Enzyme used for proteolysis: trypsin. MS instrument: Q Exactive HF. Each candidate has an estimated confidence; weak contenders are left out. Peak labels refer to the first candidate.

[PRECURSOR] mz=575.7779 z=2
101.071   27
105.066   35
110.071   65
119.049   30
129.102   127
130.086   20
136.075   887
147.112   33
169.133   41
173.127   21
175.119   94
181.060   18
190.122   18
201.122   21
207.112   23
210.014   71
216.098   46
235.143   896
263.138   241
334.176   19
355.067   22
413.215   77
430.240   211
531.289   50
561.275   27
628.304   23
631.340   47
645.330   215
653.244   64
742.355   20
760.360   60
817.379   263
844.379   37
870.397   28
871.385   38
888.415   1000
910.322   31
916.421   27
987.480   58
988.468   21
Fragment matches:
175.119	y1+
430.240	y4+
531.289	y5+
645.330	y6+
760.360	y7+
817.379	y8+
888.415	y9+
987.480	y10+
263.138	b2+
334.176	b3+
413.215	y4-NH3+
628.304	y6-NH3+
870.397	y9-H2O+
871.385	y9-NH3+
235.143	a2+
216.098	int NT
136.075	immonium Y
Best hit: YVAGDNTPSAR
Confidence in the match: 0.99
Other contenders: n/a
Formula: C48H75N15O18; Calculated mass: 1149.5415 Da; Mass error: -0.2 ppm; Matched intensity: 83%; Backbone bonds with an ion: 8 of 10; Stretches of unproven order: P8-A10